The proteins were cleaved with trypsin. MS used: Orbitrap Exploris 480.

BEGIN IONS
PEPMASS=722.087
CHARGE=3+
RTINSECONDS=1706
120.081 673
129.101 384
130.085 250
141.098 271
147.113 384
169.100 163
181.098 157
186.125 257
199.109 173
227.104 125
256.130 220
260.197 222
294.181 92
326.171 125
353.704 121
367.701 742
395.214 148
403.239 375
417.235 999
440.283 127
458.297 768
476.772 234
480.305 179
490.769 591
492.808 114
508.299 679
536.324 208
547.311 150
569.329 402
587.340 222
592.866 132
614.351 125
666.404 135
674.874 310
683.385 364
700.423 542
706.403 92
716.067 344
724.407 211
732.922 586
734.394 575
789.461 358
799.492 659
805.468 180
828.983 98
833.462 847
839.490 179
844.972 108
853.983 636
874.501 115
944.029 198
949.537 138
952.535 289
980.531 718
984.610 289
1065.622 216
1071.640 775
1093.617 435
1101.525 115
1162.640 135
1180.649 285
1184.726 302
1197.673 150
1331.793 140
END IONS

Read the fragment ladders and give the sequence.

A precursor at m/z 722.087 with charge 3+ means a neutral mass of 2163.239 Da.

From the C-terminus, the y series, with water plus one proton (19.018) as its origin:
y1 147.113: +128.095 = K
y2 260.197: +113.084 = L/I
y4 458.297: +198.100 = possibly P + T (order not shown)
y5 587.340: +129.043 = E
y6 700.423: +113.083 = L/I
y7 799.492: +99.069 = V
y8 984.610: +185.118 = K(+57.02)
y9 1071.640: +87.030 = S
y10 1184.726: +113.086 = L/I
y11 1331.793: +147.067 = F
Subtracting the last y ion from MH+: 832.45 = a stretch that the mass alone does not identify

Reading the b ions from the N-terminus, with a proton (1.007) as the start:
b? 395.214: +394.207 = a stretch that the mass alone does not identify
b? 508.299: +113.085 = L/I
b? 734.394: +226.095 = possibly E + P (order not shown)
b? 833.462: +99.068 = V
b? 980.531: +147.069 = F
b? 1093.617: +113.086 = L/I
b? 1180.649: +87.032 = S

Partial sequence: [394.207 Da]L[226.095 Da]VFLSK[Carbamidomethyl]VLE[198.100 Da]LK. L is written for L/I.

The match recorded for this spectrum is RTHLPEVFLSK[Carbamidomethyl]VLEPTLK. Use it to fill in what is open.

- RTH: calculated 394.208, observed 394.207
- PE: calculated 226.095, observed 226.095
- PT: calculated 198.100, observed 198.100
Calculated mass 2163.242 Da; observed 2163.239 Da.

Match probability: 90%
Explained peaks: 120.081: Imm-F; 129.101: y1-H2O+; 130.085: y1-NH3+; 147.113: y1+; 181.098: internal PT-H2O; 199.109: internal PT; 227.104: internal PE; 260.197: y2+; 326.171: internal PEV; 367.701: b6++; 395.214: b3+; 417.235: b7++; 440.283: y4-H2O+; 458.297: y4+; 480.305: a4+; 490.769: b8++; 492.808: y8++; 508.299: b4+; 536.324: y9++; 547.311: b9++; 569.329: y5-H2O+; 587.340: y5+; 592.866: y10++; 666.404: y11++; 674.874: b11-NH3++; 683.385: b11++; 700.423: y6+; 706.403: a6+; 724.407: b12-NH3++; 732.922: b12++; 734.394: b6+; 789.461: b13++; 799.492: y7+; 805.468: a7+; 828.983: y14++; 833.462: b7+; 844.972: b14-H2O++; 853.983: b14++; 944.029: b16-H2O++; 952.535: a8+; 980.531: b8+; 984.610: y8+; 1065.622: a9+; 1071.640: y9+; 1093.617: b9+; 1162.640: b10-H2O+; 1180.649: b10+; 1184.726: y10+; 1331.793: y11+